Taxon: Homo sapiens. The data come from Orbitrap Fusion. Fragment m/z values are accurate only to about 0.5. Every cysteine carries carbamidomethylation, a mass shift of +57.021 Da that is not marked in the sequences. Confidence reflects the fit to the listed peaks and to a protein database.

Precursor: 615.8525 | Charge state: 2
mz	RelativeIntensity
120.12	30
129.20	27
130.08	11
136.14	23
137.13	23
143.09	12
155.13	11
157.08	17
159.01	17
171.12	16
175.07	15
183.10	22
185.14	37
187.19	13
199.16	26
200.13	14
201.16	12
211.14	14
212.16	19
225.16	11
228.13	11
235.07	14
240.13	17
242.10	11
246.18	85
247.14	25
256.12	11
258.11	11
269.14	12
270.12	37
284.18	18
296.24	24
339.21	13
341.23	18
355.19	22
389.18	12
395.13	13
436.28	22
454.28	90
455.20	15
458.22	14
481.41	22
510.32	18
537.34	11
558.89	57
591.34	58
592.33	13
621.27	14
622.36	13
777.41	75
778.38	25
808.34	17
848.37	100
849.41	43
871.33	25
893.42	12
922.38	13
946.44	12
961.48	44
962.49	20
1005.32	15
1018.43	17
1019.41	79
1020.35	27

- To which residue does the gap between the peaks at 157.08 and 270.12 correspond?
  The match is leucine or isoleucine (L/I): gap 113.04, residue mass 113.08.

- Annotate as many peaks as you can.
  {"185.14": "y1 +R[Label:13C(6)15N(4)]", "256.12": "y2 +A", "591.34": "y5 +HPT", "296.24": "y5^2", "777.41": "y6 +W", "848.37": "y7 +A", "961.48": "y8 +I", "481.41": "y8^2", "157.08": "b2 +VG", "270.12": "b3 +I", "339.21": "y3-18", "242.10": "a3", "355.19": "a4", "389.18": "y6^2 or b7^2", "436.28": "b5-18 or y4-18", "454.28": "y4 or b5", "159.01": "imm. W", "592.33": "y5 M+1", "778.38": "y6 M+1", "849.41": "y7 M+1", "962.49": "y8 M+1"}

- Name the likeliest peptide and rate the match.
  VGIIAWHPTAR[Label:13C(6)15N(4)]
Confidence: 99%